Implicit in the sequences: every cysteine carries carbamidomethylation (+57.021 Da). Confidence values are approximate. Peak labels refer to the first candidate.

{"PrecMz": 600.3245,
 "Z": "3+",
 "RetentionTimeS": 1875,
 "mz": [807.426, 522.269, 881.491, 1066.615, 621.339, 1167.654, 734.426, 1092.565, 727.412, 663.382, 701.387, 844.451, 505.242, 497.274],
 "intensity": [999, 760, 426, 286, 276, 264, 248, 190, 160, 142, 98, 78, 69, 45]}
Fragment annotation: {"522.269": "y4", "621.339": "y5 +V", "734.426": "y6 +L", "881.491": "y7 +F", "1066.615": "y9 +GK", "1167.654": "y10 +T", "701.387": "y12 2+ +SF", "807.426": "y14 2+ +PD", "505.242": "y4-NH3"}
First choice: GKPDSFTGKFLVPSYR
Reliability: confident, 99%
Theoretical neutral mass: 1797.9414 Da
Explained intensity: 85%
Bonds covered: 8 of 15
Measured neutral mass: 1797.952 Da
Peptide ends: one end was not made by the enzyme
Stretches of unproven order: G1-K2, P3-D4, S5-F6, G8-K9, P13-R16

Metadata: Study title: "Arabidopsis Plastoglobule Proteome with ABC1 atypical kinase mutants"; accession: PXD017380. Source organism: Arabidopsis thaliana. The sample: strain: Col-0; time: 2.5 weeks growth; medium: soil, 16 hour photoperiod. Peptides were produced with trypsin as the protease. Instrument for these spectra: Q Exactive.